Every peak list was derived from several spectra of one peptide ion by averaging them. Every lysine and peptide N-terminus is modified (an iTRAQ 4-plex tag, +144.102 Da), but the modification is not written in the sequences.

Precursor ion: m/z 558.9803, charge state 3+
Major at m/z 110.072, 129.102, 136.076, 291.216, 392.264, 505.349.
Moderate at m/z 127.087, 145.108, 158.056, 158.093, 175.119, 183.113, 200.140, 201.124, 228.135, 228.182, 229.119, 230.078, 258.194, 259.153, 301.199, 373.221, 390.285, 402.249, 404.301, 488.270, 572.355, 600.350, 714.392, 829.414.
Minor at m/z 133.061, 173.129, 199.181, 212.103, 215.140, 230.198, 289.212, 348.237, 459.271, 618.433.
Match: IDNINDNNILTK [firm, 99%]
Theoretical neutral mass: 1673.9192 Da
Backbone bonds with an ion: 9 of 11
Order not shown by the fragments: N3-I4
Peaks accounted for:
291.216,y1
392.264,y2
505.349,y3
618.433,y4
258.194,b1
373.221,b2
600.350,b4
714.392,b5
829.414,b6
230.198,a1
459.271,a3
572.355,a4
200.140,int. NI-CO
215.140,int. LT
228.135,int. NI
230.078,int. DN
145.108,cleaved tag

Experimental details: The biological material was derived from Plasmodium falciparum. Method used for fragmentation: HCD.